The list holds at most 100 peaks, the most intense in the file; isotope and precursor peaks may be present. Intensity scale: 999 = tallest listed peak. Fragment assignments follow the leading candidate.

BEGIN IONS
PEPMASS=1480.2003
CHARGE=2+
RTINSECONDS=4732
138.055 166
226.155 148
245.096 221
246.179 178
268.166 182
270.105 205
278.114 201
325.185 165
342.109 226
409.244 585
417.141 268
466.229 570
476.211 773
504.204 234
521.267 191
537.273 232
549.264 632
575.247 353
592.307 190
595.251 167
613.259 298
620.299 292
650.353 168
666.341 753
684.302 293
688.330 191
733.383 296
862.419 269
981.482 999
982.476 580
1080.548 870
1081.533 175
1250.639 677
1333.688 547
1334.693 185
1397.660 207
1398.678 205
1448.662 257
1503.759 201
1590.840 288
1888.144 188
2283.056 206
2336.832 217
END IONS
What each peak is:
- b2, 245.096
- y2, 246.179
- int PVA, 268.166
- int PDG, 270.105
- int GPVA, 325.185
- b3-H2O, 342.109
- y3, 409.244
- b4, 417.141
- int PDGPV, 466.229
- b6-CH4SO, 549.264
- b6-H2O, 595.251
- b6, 613.259
- b7-CH4SO, 620.299
- y5, 666.341
- b7, 684.302
- b8-CH4SO, 733.383
- b9-CH4SO, 862.419
- y8, 981.482
- y9, 1080.548
- y11, 1250.639
- y12-CH4SO, 1333.688
- y12-CH4SO isotope, 1334.693
- y26-H2O^2+, 1397.660
Candidates, best first:
1. M[Oxidation]PDGPVALEESYSAVM[Oxidation]GIVSEVEQYVK [0.90]
Molecular formula: C129H203N29O46S2
Theoretical neutral mass: 2958.3878 Da
Precursor mass error: -0.6 ppm
Share of listed intensity explained: 64%
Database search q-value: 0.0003
From protein: Cytoplasmic dynein 1 heavy chain 1 (DYNC1H1, Q14204)
Taxon: Homo sapiens
Residues whose order the peaks leave open: M1-P2, D3-G4, P5-V6, L8-M16, G17-I18, S20-V22, E23-Q24, V26-K27

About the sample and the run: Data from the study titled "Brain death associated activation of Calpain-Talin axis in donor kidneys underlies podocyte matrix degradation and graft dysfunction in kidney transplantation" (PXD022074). Organism: Homo sapiens. Recorded for this sample: run type: fraction series; material: kidney cortex biopsy, pooled; fraction: gel slice 03. The peptides come from proteins digested with trypsin. Spectrometer: Q Exactive HF.